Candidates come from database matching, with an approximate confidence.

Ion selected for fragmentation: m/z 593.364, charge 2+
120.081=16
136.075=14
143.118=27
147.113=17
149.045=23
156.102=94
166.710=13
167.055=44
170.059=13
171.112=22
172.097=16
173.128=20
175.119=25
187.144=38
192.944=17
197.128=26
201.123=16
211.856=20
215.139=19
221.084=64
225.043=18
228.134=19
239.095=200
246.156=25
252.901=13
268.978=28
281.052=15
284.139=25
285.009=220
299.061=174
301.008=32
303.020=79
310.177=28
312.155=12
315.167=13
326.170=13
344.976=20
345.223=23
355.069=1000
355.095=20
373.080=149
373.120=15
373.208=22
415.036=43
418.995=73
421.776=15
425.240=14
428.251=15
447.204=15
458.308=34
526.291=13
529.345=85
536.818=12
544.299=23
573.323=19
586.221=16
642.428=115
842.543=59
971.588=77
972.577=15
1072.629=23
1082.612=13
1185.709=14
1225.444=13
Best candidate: LTEK[+72.0211]LALVAR
ID confidence: 0.90
Modified residues: lactylation on K4 | Elemental formula: C53H96N14O16 | Theoretical neutral mass: 1184.7129 Da | Matched intensity: 18% | Cleavages seen: 9 of 9 | Order not shown by the fragments: none
Marked peaks: 175.119 (y1) | 187.144 (a2) | 197.128 (b2-H2O) | 215.139 (b2) | 246.156 (y2) | 326.170 (b3-H2O) | 345.223 (y3) | 421.776 (y7++) | 458.308 (y4) | 526.291 (b4-H2O) | 529.345 (y5) | 536.818 (y9++) | 544.299 (b4) | 642.428 (y6) | 842.543 (y7) | 971.588 (y8) | 1072.629 (y9)

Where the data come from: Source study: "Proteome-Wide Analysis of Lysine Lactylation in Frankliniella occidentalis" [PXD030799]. Derived from Frankliniella sp. BIOUG14947-G11. The proteins had been digested by trypsin. How were the spectra acquired? On Q Exactive HF, using HCD.